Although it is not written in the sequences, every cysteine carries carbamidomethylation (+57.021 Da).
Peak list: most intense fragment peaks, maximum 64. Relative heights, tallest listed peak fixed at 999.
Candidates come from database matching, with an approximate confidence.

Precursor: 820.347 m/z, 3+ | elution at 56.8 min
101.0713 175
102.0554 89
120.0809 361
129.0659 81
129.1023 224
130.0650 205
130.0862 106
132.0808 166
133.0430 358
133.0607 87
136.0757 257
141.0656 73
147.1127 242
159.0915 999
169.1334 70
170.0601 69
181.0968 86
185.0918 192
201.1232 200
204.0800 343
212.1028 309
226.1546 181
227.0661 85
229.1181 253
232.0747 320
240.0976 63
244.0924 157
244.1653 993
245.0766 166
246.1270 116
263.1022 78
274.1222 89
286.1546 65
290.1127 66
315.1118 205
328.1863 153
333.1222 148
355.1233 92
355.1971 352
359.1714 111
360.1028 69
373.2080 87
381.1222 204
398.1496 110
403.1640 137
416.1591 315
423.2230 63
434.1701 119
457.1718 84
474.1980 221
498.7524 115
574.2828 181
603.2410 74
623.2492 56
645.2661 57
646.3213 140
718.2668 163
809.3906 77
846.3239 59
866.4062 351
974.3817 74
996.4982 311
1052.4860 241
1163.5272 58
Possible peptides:
#1 CATTPNFDEDQQWGYCLEPK (prob. 99%)
PTMs: only the fixed ones
Calculated mass: 2458.0206 Da
Share of listed intensity explained: 75%
Bonds covered: 11 of 19
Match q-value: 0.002
Cleavage: one end was not made by the enzyme
Order taken from the database: C1-A2, P5-N6, F7-Q12, C16-L17
Labelled peaks:
y1: 147.1127
y2: 244.1653
y3: 373.2080
y5: 646.3213
y6: 809.3906
y7: 866.4062
y8: 1052.4860
b2: 232.0747
b3: 333.1222
b4: 434.1701
b6: 645.2661
y1-18: 129.1023
y1-17: 130.0862
y2-18: 226.1546
y3-18: 355.1971
y9-17: 1163.5272
b3-18: 315.1118
b4-18: 416.1591
a1: 133.0430
a2: 204.0800
internal PN: 212.1028
internal DE-18: 227.0661
internal DQ: 244.0924
internal DE: 245.0766
internal CL-28: 246.1270
internal FD: 263.1022
internal CL: 274.1222
internal PNF: 359.1714
internal DED: 360.1028
internal GYC: 381.1222
internal CLE: 403.1640
internal PNFD: 474.1980
internal PNFDE: 603.2410
internal PNFDED: 718.2668
Q immonium: 101.0713
E immonium: 102.0554
F immonium: 120.0809
Y immonium: 136.0757
W immonium: 159.0915

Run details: The sample derives from Mus musculus. Citrated plasma diluted, heparin affinity chromatography, 2 M NaCl eluate adsorbed on StrataClean beads, on-bead trypsin digestion, yeast enolase spike; nanoLC C18 2 h gradient, Q Exactive top10 data-dependent acquisition, Top3 label-free quantification. The sample: strain: CD1; material: plasma; extract: heparin-bound fraction; health: normal pancreas. Enzyme used for proteolysis: trypsin. Note that the instrument was Q Exactive.